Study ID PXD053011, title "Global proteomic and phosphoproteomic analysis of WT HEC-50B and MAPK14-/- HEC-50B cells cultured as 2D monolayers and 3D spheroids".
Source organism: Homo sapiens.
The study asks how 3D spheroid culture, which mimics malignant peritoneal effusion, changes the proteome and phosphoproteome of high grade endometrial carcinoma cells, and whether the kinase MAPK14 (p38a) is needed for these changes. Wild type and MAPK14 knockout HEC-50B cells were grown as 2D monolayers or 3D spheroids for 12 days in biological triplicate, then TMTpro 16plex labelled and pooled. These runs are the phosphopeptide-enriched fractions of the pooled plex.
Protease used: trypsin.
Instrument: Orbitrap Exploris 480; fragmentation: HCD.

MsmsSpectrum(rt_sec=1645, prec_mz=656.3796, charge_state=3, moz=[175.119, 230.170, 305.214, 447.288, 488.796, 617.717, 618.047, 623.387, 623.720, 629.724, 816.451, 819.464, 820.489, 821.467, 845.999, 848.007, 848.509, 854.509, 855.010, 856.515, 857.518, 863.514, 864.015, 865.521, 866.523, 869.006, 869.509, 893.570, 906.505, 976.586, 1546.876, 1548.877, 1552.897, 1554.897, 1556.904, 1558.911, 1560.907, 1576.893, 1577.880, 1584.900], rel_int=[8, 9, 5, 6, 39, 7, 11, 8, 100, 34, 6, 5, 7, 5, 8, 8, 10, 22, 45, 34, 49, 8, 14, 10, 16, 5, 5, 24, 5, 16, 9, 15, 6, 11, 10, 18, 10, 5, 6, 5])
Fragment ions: 175.119 y1 +R | 976.586 y6 | 488.796 y6(2+) | 893.570 b3-H3PO4 | 447.288 b3-H3PO4(2+) | 848.007 b8-H3PO4(2+) | 623.720 p-H3PO4(3+) | 305.214 whole tag | 848.509 b8-H3PO4(2+) M+1
Proposed peptides:
1. [+304.2071]-SK[+304.2071]S[+79.9663]PSGQK[+304.2071]R (confidence 0.85)
2. [+304.2071]-S[+79.9663]K[+304.2071]SPSGQK[+304.2071]R (confidence 0.05)
Modified residues: a TMTpro tag on the N-terminus, a TMTpro tag on K2, phosphorylation on S3 and a TMTpro tag on K8
Molecular formula: C63[13C]21H147N18[15N]6O26P
Calculated monoisotopic mass: 1966.1183 Da
Intensity explained: 35%
Cleavages seen: 2 of 8
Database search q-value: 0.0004
Protein: RNA-binding protein 12 (RBM12, Q9NTZ6)
Order not fixed by the main ion series: S1-S3, P4-K8